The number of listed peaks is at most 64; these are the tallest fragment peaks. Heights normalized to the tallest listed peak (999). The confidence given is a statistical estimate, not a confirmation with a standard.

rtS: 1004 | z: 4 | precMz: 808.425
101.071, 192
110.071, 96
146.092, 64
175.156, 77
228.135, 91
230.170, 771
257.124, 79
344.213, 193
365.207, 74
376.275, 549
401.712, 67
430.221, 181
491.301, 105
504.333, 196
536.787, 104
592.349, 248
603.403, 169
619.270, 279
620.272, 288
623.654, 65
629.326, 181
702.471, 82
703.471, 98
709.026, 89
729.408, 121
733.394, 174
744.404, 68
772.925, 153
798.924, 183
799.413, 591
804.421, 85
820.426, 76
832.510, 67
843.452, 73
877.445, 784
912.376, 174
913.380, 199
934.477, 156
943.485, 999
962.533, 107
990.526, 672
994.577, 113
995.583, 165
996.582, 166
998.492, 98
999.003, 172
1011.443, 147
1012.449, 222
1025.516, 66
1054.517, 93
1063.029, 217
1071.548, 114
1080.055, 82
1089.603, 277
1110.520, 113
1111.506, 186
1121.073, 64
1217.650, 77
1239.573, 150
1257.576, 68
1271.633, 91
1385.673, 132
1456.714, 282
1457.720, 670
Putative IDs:
1) (+229.16)-SLTSDSGLVQQPEDK(+229.16)DTQNHTDK(+229.16) - 99%
Modified residues: a TMT 6/10/11-plex tag on the N-terminus, a TMT 6/10/11-plex tag on K15 and a TMT 6/10/11-plex tag on K23
Intensity explained: 59%
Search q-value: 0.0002
Interpreted peaks:
943.485	y12++
877.445	b7
230.170	whole tag
990.526	b8
1457.720	y22++
376.275	y1
1089.603	b9
592.349	y3
1063.029	y14-NH3++
101.071	imm. Q
629.326	y12+++
733.394	b5
999.003	y13-NH3++
934.477	y21+++
772.925	y9++
729.408	y4
1071.548	y14++
962.533	a8
491.301	y2
536.787	y7++
110.071	imm. H
228.135	int(VQ)
804.421	y17+++
1080.055	b16++
257.124	int(QQ)
1217.650	b10
820.426	b6
365.207	y4++
843.452	y5
1121.073	y15++

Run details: Sampled organism(s): Gallus gallus. The sample: strain: specific-pathogen-free chicken; material: bursa of Fabricius; fraction: 5. Digested with trypsin. Acquisition details: instrument Q Exactive Plus, fragmentation HCD.